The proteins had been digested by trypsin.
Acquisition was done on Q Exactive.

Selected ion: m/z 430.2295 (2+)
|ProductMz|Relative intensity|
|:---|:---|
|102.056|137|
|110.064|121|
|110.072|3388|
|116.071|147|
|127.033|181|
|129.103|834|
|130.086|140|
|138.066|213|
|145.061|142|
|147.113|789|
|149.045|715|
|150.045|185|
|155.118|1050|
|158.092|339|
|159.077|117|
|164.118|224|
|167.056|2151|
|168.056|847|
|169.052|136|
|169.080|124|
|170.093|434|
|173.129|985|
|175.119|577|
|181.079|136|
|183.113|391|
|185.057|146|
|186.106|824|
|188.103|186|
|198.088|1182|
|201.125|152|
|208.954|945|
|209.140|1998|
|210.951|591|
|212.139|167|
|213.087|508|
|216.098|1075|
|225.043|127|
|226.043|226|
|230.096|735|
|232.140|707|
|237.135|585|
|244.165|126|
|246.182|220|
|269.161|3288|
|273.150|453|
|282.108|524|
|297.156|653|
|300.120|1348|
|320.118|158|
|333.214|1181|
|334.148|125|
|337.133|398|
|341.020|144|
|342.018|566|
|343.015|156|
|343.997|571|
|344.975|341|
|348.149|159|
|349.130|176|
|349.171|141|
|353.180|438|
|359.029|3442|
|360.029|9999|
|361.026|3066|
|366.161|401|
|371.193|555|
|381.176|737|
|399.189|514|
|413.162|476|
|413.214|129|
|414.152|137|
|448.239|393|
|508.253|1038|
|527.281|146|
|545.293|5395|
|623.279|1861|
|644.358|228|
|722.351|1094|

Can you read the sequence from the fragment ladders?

The precursor ion at m/z 430.2295 carries charge 2+, so its neutral mass is 858.444 Da.

Here is the y series, read from the C-terminus and starting from water plus a proton (19.018):
y1 147.113: +128.095 = K
y2 246.182: +99.069 = V
y3 333.214: +87.032 = S
y4 448.239: +115.025 = D
y5 545.293: +97.054 = P
y6 644.358: +99.065 = V
From the last y ion to the intact peptide (MH+): 215.09 = tentatively N + T, or Q + S, order unknown

What the steps support is [215.09 Da]VPDSVK; they leave the rest open.

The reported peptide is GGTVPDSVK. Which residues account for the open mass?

215.09: GGT, 215.091 by calculation
Whole peptide: calculated 858.445 Da, measured 858.444.

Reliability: almost certain, 99%
Explained peaks: y1-H2O 129.103, y1-NH3 130.086, y1 147.113, a3 188.103, b3-H2O 198.088, b3 216.098, y2 246.182, y5++ 273.150, b4-H2O 297.156, y3 333.214, y4 448.239, y5-H2O 527.281, y5 545.293, y6 644.358